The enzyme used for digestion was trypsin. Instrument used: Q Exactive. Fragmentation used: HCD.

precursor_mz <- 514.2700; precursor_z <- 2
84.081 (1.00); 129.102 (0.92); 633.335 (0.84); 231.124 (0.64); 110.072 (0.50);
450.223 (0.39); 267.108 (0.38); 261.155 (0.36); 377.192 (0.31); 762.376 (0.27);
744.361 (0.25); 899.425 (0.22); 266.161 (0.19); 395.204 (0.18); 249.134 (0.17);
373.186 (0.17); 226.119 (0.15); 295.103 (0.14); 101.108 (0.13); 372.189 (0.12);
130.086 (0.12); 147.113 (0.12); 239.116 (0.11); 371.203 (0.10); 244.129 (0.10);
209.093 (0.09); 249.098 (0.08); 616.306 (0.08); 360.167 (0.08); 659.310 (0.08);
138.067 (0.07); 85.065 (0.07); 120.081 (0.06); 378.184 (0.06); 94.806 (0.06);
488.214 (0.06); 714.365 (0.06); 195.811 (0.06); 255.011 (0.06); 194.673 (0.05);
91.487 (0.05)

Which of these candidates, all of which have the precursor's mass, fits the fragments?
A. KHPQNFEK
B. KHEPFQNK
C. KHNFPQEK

B.

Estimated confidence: 99%
Ions assigned: {"84.08": "imm K-NH3", "101.11": "a1", "110.07": "imm H", "120.08": "imm F", "129.10": "y1-H2O", "130.09": "y1-NH3", "147.11": "y1", "239.12": "int HE-CO", "244.13": "y2-NH3", "249.10": "int HE-H2O", "249.13": "b2-NH3", "261.16": "y2", "266.16": "b2", "267.11": "int HE", "371.20": "y3-H2O", "372.19": "y3-NH3", "373.19": "int PFQ", "377.19": "b3-H2O", "395.20": "b3", "450.22": "y7^2", "616.31": "y5-NH3", "633.34": "y5", "744.36": "y6-H2O", "762.38": "y6"}